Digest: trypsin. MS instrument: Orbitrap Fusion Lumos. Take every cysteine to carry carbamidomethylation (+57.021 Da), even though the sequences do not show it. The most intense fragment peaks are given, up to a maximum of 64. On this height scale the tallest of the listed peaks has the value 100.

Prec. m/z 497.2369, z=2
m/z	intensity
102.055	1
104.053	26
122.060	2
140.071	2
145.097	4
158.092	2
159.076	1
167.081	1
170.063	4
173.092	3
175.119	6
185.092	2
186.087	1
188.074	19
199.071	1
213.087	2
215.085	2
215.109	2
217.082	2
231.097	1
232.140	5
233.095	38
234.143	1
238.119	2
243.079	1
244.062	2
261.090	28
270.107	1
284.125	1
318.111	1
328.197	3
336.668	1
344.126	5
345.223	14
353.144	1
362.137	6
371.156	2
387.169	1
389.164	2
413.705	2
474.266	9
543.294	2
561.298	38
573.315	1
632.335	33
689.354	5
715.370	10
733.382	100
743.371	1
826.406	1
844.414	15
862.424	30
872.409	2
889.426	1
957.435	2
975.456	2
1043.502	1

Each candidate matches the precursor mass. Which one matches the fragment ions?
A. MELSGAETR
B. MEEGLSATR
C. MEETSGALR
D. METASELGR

D fits best.

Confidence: firm
Marked peaks:
| m/z | ion |
|---|---|
| 102.055 | imm E |
| 104.053 | imm M |
| 145.097 | int. TA-CO |
| 158.092 | y1-NH3 |
| 159.076 | int. AS |
| 173.092 | int. TA |
| 175.119 | y1 |
| 199.071 | int. SE-H2O |
| 213.087 | int. ET-H2O |
| 217.082 | int. SE |
| 231.097 | int. ET |
| 232.140 | y2 |
| 233.095 | a2 |
| 243.079 | b2-H2O |
| 261.090 | b2 |
| 328.197 | y3-NH3 |
| 344.126 | b3-H2O |
| 345.223 | y3 |
| 362.137 | b3 |
| 389.164 | int. ETAS |
| 474.266 | y4 |
| 561.298 | y5 |
| 632.335 | y6 |
| 715.370 | y7-H2O |
| 733.382 | y7 |
| 844.414 | y8-H2O |
| 862.424 | y8 |